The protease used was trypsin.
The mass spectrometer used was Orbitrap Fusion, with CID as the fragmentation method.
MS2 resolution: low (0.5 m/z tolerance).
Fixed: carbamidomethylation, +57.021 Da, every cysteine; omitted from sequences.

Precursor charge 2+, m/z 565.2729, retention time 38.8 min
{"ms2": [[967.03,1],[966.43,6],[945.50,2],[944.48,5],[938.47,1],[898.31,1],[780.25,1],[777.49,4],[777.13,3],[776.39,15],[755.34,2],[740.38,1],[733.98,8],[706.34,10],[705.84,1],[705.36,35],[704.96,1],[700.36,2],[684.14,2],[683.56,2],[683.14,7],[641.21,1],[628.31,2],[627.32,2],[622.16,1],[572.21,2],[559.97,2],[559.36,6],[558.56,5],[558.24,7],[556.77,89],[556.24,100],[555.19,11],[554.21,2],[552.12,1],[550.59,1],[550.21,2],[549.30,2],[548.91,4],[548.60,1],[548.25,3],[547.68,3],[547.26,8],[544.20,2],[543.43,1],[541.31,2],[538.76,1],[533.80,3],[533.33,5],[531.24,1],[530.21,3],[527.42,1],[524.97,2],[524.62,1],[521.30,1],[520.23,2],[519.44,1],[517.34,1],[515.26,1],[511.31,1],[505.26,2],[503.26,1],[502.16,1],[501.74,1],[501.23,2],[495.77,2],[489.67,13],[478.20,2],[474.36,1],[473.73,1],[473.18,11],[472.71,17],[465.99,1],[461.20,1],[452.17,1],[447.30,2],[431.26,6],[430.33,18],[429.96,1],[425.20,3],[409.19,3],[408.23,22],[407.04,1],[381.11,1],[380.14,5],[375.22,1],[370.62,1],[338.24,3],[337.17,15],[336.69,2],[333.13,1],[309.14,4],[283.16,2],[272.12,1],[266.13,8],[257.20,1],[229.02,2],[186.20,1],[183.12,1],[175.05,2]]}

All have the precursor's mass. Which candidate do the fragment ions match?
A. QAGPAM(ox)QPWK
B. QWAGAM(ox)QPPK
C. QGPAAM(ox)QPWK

C.

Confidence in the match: confident
Peak labels: 266.13: b3-NH3 | 337.17: b4-NH3 | 408.23: b5-NH3 | 409.19: b5-NH3 M+1 | 425.20: b5 | 430.33: y3 | 431.26: y3 M+1 | 472.71: y8^2+ | 541.31: y4-NH3 | 554.21: b6-H2O | 555.19: b6-NH3 | 556.24: precursor-H2O^2+ | 558.24: y4 | 572.21: b6 | 705.36: y5 | 776.39: y6 | 944.48: y8 | 945.50: y8 M+1 | 966.43: b9-NH3